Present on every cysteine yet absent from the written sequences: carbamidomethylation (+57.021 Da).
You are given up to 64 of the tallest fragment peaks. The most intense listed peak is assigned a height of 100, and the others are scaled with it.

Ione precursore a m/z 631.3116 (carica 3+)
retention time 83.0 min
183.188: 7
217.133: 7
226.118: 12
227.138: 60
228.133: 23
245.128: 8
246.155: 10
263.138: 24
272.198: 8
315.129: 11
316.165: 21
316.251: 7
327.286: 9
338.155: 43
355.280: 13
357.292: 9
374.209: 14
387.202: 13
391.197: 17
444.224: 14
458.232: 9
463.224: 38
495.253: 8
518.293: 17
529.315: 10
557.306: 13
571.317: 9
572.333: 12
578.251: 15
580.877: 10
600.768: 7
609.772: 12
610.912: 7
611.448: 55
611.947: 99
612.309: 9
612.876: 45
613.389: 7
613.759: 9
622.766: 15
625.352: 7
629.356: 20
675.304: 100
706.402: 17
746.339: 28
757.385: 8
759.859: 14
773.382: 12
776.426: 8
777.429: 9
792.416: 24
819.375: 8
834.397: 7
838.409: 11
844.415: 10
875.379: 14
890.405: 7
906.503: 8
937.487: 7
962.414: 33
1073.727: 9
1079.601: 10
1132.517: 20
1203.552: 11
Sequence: [+42.0106]-ALFPAFAGLSEAPDGGSSR
P(correct): 0.99
Could also be: none close
Modifications: acetylation on the N-terminus; Theoretical neutral mass: 1890.9112 Da; Intensity explained: 40%; Cleavages seen: 10 of 18; Protein's organism: Homo sapiens; Order taken from the database: A1-L2, P4-F6, G8-L9, G15-R19
Labelled peaks: b2 227.138 | internal-FPA 316.165 | y7(2+) 338.155 | b3 374.209 | internal-PAFA 387.202 | internal-PAFAG 444.224 | y5 463.224 | internal-PAFAGL 557.306 | y6 578.251 | y7 675.304 | y8 746.339 | y16(2+) 759.859 | y9 875.379 | y10 962.414 | y12 1132.517 | y13 1203.552

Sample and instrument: The sample comes from Homo sapiens. The sample: strain: BT-474; material: cultured breast cancer cells; extract: full proteome, hydrophilic strong anion exchange fractionation; fraction: 9. Peptides were produced with trypsin as the protease. Fragmentation was done with HCD.